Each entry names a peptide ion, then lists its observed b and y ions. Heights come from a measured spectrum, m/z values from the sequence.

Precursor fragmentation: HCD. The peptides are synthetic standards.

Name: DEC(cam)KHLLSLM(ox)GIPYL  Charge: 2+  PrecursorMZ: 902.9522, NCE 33
add_peak(132.102, 2.08) [y1+]
add_peak(245.077, 2.87) [b2+]
add_peak(295.165, 43.99) [y2+]
add_peak(392.218, 100.00) [y3+]
add_peak(405.107, 3.76) [b3+]
add_peak(492.234, 2.12) [b8++]
add_peak(505.302, 1.29) [y4+]
add_peak(548.776, 2.80) [b9++]
add_peak(622.294, 3.31) [b10++]
add_peak(650.805, 10.55) [b11++]
add_peak(670.261, 1.90) [b5+]
add_peak(707.347, 3.21) [b12++]
add_peak(755.873, 1.17) [b13++]
add_peak(783.345, 14.90) [b6+]
add_peak(896.429, 16.38) [b7+]
add_peak(983.461, 6.23) [b8+]
add_peak(1096.546, 5.05) [b9+]
add_peak(1243.581, 2.13) [b10+]
add_peak(1300.602, 7.62) [b11+]
add_peak(1413.687, 10.41) [b12+]

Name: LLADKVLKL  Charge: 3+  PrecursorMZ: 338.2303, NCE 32
add_peak(132.102, 43.82) [y1+]
add_peak(227.175, 14.90) [b2+]
add_peak(260.197, 100.00) [y2+]
add_peak(300.726, 9.24) [y5++]
add_peak(358.239, 15.00) [y6++]
add_peak(373.281, 41.75) [y3+]
add_peak(393.758, 20.51) [y7++]
add_peak(450.300, 3.90) [y8++]
add_peak(472.349, 26.66) [y4+]
add_peak(600.444, 19.63) [y5+]
add_peak(640.403, 13.46) [b6+]
add_peak(715.471, 21.09) [y6+]
add_peak(786.508, 26.17) [y7+]

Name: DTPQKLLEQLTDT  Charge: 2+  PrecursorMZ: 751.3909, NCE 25
add_peak(120.066, 6.52) [y1+]
add_peak(217.082, 75.98) [b2+]
add_peak(235.092, 32.45) [y2+]
add_peak(336.140, 27.54) [y3+]
add_peak(442.193, 5.07) [b4+]
add_peak(449.224, 15.12) [y4+]
add_peak(463.253, 2.42) [b8++]
add_peak(527.282, 24.11) [b9++]
add_peak(570.288, 3.64) [b5+]
add_peak(577.283, 14.04) [y5+]
add_peak(583.824, 72.27) [b10++]
add_peak(634.348, 56.45) [b11++]
add_peak(643.354, 100.00) [y11++]
add_peak(683.372, 23.90) [b6+]
add_peak(691.862, 2.46) [b12++]
add_peak(706.325, 10.03) [y6+]
add_peak(796.456, 32.64) [b7+]
add_peak(819.409, 3.20) [y7+]
add_peak(925.499, 23.46) [b8+]
add_peak(932.494, 2.64) [y8+]
add_peak(1053.557, 35.06) [b9+]
add_peak(1060.589, 7.95) [y9+]
add_peak(1166.642, 33.20) [b10+]
add_peak(1188.647, 2.07) [y10+]
add_peak(1267.689, 12.25) [b11+]
add_peak(1285.700, 11.86) [y11+]
add_peak(1382.716, 1.85) [b12+]

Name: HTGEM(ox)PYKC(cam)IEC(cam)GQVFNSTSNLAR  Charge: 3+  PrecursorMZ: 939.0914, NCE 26
add_peak(175.119, 7.24) [y1+]
add_peak(239.114, 22.62) [b2+]
add_peak(572.213, 24.50) [b5+]
add_peak(617.273, 7.26) [b10++]
add_peak(681.794, 10.35) [b11++]
add_peak(748.395, 21.41) [y7+]
add_peak(832.329, 12.95) [b7+]
add_peak(854.350, 30.47) [b14++]
add_peak(862.438, 43.60) [y8+]
add_peak(903.884, 59.13) [b15++]
add_peak(928.425, 7.07) [y16++]
add_peak(977.418, 7.59) [b16++]
add_peak(992.472, 9.74) [y17++]
add_peak(1009.506, 100.00) [y9+]
add_peak(1108.575, 35.55) [y10+]
add_peak(1122.530, 9.99) [y19++]
add_peak(1289.080, 33.13) [y22++]
add_peak(1293.655, 11.61) [y12+]
add_peak(1339.604, 9.18) [y23++]
add_peak(1453.685, 21.29) [y13+]

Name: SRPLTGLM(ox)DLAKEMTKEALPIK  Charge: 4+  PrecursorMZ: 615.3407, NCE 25
add_peak(147.113, 6.10) [y1+]
add_peak(244.140, 1.86) [b2+]
add_peak(260.197, 1.12) [y2+]
add_peak(357.250, 2.27) [y3+]
add_peak(363.219, 1.24) [b7++]
add_peak(399.758, 1.06) [y7++]
add_peak(436.737, 3.57) [b8++]
add_peak(491.290, 2.48) [y13+++]
add_peak(494.250, 3.47) [b9++]
add_peak(515.802, 1.28) [y9++]
add_peak(550.792, 1.25) [b10++]
add_peak(578.644, 5.62) [y15+++]
add_peak(580.323, 1.87) [y10++]
add_peak(586.311, 2.10) [b11++]
add_peak(612.346, 6.38) [b6+]
add_peak(616.339, 100.00) [y16+++]
add_peak(635.346, 1.65) [y17+++]
add_peak(639.997, 1.39) [b17+++]
add_peak(644.371, 1.27) [y11++]
add_peak(670.413, 3.97) [y6+]
add_peak(679.889, 5.04) [y12++]
add_peak(701.371, 2.52) [b19+++]
add_peak(714.879, 2.18) [b13++]
add_peak(725.430, 3.12) [b7+]
add_peak(733.722, 2.36) [b20+++]
add_peak(736.431, 2.69) [y13++]
add_peak(739.074, 4.22) [y20+++]
add_peak(771.417, 5.32) [b21+++]
add_peak(793.945, 6.29) [y14++]
add_peak(830.923, 2.78) [b15++]
add_peak(867.462, 5.37) [y15++]
add_peak(987.493, 1.55) [b9+]

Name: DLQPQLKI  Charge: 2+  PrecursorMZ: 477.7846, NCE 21
add_peak(132.102, 4.38) [y1+]
add_peak(229.118, 27.91) [b2+]
add_peak(251.173, 0.42) [y4++]
add_peak(260.197, 9.74) [y2+]
add_peak(299.700, 0.73) [y5++]
add_peak(357.177, 25.93) [b3+]
add_peak(363.729, 11.68) [y6++]
add_peak(373.281, 3.85) [y3+]
add_peak(412.237, 2.72) [b7++]
add_peak(420.271, 1.77) [y7++]
add_peak(454.230, 0.48) [b4+]
add_peak(501.340, 1.45) [y4+]
add_peak(582.288, 1.66) [b5+]
add_peak(598.392, 100.00) [y5+]
add_peak(695.372, 8.29) [b6+]
add_peak(726.451, 20.45) [y6+]
add_peak(823.467, 2.44) [b7+]

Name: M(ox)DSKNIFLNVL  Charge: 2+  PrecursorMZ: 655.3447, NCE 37
add_peak(132.102, 13.73) [y1+]
add_peak(231.170, 32.57) [y2+]
add_peak(263.070, 44.90) [b2+]
add_peak(345.213, 1.57) [y3+]
add_peak(350.102, 19.41) [b3+]
add_peak(353.165, 8.22) [b6++]
add_peak(426.700, 15.27) [b7++]
add_peak(478.197, 10.52) [b4+]
add_peak(483.242, 3.35) [b8++]
add_peak(589.797, 2.10) [b10++]
add_peak(592.240, 36.23) [b5+]
add_peak(705.324, 100.00) [b6+]
add_peak(852.392, 79.10) [b7+]
add_peak(965.476, 30.00) [b8+]
add_peak(1079.519, 12.68) [b9+]

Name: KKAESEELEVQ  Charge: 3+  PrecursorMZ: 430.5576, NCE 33
add_peak(129.102, 7.07) [b2++]
add_peak(147.076, 100.00) [y1+]
add_peak(246.145, 11.96) [y2+]
add_peak(257.197, 3.57) [b2+]
add_peak(272.658, 0.20) [b5++]
add_peak(328.234, 1.69) [b3+]
add_peak(337.179, 1.51) [b6++]
add_peak(401.701, 11.85) [b7++]
add_peak(457.277, 3.64) [b4+]
add_peak(458.243, 11.58) [b8++]
add_peak(522.764, 8.20) [b9++]
add_peak(544.309, 1.69) [b5+]
add_peak(572.298, 0.66) [b10++]
add_peak(673.352, 3.56) [b6+]
add_peak(802.394, 13.46) [b7+]
add_peak(915.478, 8.45) [b8+]
add_peak(1044.521, 9.16) [b9+]

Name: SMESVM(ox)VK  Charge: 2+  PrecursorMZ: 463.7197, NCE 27
add_peak(147.113, 3.26) [y1+]
add_peak(219.080, 28.42) [b2+]
add_peak(246.181, 3.70) [y2+]
add_peak(348.122, 4.73) [b3+]
add_peak(393.217, 8.07) [y3+]
add_peak(420.204, 5.40) [y7++]
add_peak(435.154, 0.38) [b4+]
add_peak(492.285, 6.97) [y4+]
add_peak(579.317, 36.11) [y5+]
add_peak(708.360, 100.00) [y6+]
add_peak(839.400, 2.21) [y7+]

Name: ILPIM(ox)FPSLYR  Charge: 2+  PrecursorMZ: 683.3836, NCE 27
add_peak(175.119, 0.85) [y1+]
add_peak(227.175, 5.39) [b2+]
add_peak(318.179, 0.07) [y5++]
add_peak(324.228, 1.19) [b3+]
add_peak(338.182, 0.57) [y2+]
add_peak(391.713, 0.04) [y6++]
add_peak(437.312, 0.24) [b4+]
add_peak(451.266, 0.15) [y3+]
add_peak(465.231, 1.47) [y7++]
add_peak(521.773, 2.29) [y8++]
add_peak(538.298, 6.99) [y4+]
add_peak(570.299, 100.00) [y9++]
add_peak(584.348, 0.34) [b5+]
add_peak(626.842, 5.00) [y10++]
add_peak(635.351, 8.84) [y5+]
add_peak(731.416, 0.38) [b6+]
add_peak(782.420, 7.21) [y6+]
add_peak(929.455, 9.77) [y7+]
add_peak(1042.539, 1.68) [y8+]
add_peak(1139.592, 9.89) [y9+]
add_peak(1252.676, 0.08) [y10+]

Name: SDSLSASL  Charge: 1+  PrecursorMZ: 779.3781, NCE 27
add_peak(132.102, 1.66) [y1+]
add_peak(203.066, 20.25) [b2+]
add_peak(219.134, 56.10) [y2+]
add_peak(290.098, 100.00) [b3+]
add_peak(290.171, 8.09) [y3+]
add_peak(377.203, 31.45) [y4+]
add_peak(403.182, 35.94) [b4+]
add_peak(490.214, 54.98) [b5+]
add_peak(490.287, 9.30) [y5+]
add_peak(561.251, 49.12) [b6+]
add_peak(577.319, 5.46) [y6+]
add_peak(648.284, 29.32) [b7+]

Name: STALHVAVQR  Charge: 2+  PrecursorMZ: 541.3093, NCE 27
add_peak(175.119, 11.35) [y1+]
add_peak(189.087, 7.71) [b2+]
add_peak(260.124, 30.03) [b3+]
add_peak(303.178, 7.51) [y2+]
add_peak(355.209, 68.65) [y6++]
add_peak(373.208, 9.33) [b4+]
add_peak(402.246, 11.76) [y3+]
add_peak(411.751, 31.40) [y7++]
add_peak(447.269, 46.12) [y8++]
add_peak(473.283, 64.06) [y4+]
add_peak(497.793, 12.71) [y9++]
add_peak(510.267, 37.96) [b5+]
add_peak(572.352, 81.40) [y5+]
add_peak(609.336, 26.51) [b6+]
add_peak(680.373, 9.28) [b7+]
add_peak(709.410, 100.00) [y6+]
add_peak(779.441, 6.70) [b8+]
add_peak(822.494, 15.55) [y7+]
add_peak(893.532, 14.59) [y8+]
add_peak(907.500, 4.45) [b9+]

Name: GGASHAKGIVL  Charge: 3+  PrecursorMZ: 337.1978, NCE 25
add_peak(115.050, 23.23) [b2+]
add_peak(132.102, 100.00) [y1+]
add_peak(186.087, 5.28) [b3+]
add_peak(205.593, 0.98) [b5++]
add_peak(231.170, 18.77) [y2+]
add_peak(273.119, 2.88) [b4+]
add_peak(305.159, 1.59) [b7++]
add_peak(333.670, 3.13) [b8++]
add_peak(369.237, 34.62) [y7++]
add_peak(390.212, 23.45) [b9++]
add_peak(410.178, 8.25) [b5+]
add_peak(412.753, 17.22) [y8++]
add_peak(439.746, 10.16) [b10++]
add_peak(448.272, 21.08) [y9++]
add_peak(476.782, 21.26) [y10++]
add_peak(481.215, 11.50) [b6+]
add_peak(529.371, 2.60) [y5+]
add_peak(600.408, 6.49) [y6+]
add_peak(609.310, 16.69) [b7+]
add_peak(666.332, 22.92) [b8+]
add_peak(737.467, 1.61) [y7+]
add_peak(779.416, 28.39) [b9+]